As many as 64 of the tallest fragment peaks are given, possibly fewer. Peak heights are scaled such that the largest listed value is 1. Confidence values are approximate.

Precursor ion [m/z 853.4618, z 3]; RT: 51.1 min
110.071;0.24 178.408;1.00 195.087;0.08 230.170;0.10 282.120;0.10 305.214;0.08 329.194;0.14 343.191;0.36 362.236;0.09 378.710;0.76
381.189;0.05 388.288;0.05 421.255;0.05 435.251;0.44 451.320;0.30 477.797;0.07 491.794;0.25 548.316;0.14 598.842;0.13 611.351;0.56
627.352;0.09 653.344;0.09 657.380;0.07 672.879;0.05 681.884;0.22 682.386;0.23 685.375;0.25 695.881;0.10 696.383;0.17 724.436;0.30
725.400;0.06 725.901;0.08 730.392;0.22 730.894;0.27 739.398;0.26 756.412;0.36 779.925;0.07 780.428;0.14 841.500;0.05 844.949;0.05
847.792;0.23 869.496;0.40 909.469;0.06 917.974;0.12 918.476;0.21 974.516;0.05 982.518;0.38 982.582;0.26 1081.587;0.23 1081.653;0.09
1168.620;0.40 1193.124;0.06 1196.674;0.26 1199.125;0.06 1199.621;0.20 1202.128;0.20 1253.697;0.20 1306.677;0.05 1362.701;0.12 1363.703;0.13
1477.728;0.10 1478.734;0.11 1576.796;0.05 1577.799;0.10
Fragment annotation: 451.320: y1; 611.351: y2; 724.436: y3; 982.518: y5; 1081.587: y6; 1168.620: y7; 653.344: y8++; 1362.701: y9; 1477.728: y10; 1576.796: y11; 362.236: b1; 548.316: b2; 685.375: b3; 343.191: b3++; 756.412: b4; 378.710: b4++; 869.496: b5; 435.251: b5++; 982.582: b6; 491.794: b6++; 1081.653: b7; 1196.674: b8; 598.842: b8++; 1253.697: b9; 627.352: b9++; 695.881: b10++; 739.398: b11++; 917.974: b14++; 974.516: b15++; 730.392: b11-H2O++; 779.925: b12-H2O++; 657.380: a3; 841.500: a5; 847.792: parent-NH3+++; 195.087: GH internal; 282.120: GHS internal; 381.189: GHSV internal; 110.071: Imm-H; 305.214: cleaved tag; 696.383: b10++ isotope; 730.894: b11-H2O++ isotope; 918.476: b14++ isotope; 1363.703: y9 isotope; 1478.734: y10 isotope
Match: [+304.2071]-GWHAIIVDGHSVEELC[+57.0215]K[+304.2071]
Reliability: firm
Not ruled out: none
Mods: a TMTpro tag on the N-terminus, carbamidomethylation on C16 and a TMTpro tag on K17
Formula: C102[13C]14H182N26[15N]4O32S
Calculated monoisotopic mass: 2557.3608 Da
Share of listed intensity explained: 76%
Bond coverage: 15 of 16
Protein: Transketolase (TKT, P29401)
Residues the ladder does not order: none

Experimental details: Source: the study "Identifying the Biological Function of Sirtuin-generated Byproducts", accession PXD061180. Species: Homo sapiens. The study asks whether O-acetyl-ADP-ribose, a byproduct of sirtuin deacetylation, and related metabolites bind proteins. HCT116 cell lysates were treated with water or each metabolite, heated over a temperature gradient, and the soluble proteome was quantified in one TMTpro multiplex using a proteome integral solubility (PISA) assay. The runs are basic reversed-phase fractions of that single multiplex. Conditions of this sample: strain: HCT116; material: cell lysate; extract: soluble fraction after 48-58 °C heat gradient; multiplexed treatments: water control, O-acetyl-ADP-ribose, ADP-ribose, nicotinamide, NAD, AMP (1 mM each). Proteins were cut into peptides with trypsin. Fragmentation by HCD; spectra measured on Orbitrap Fusion Lumos.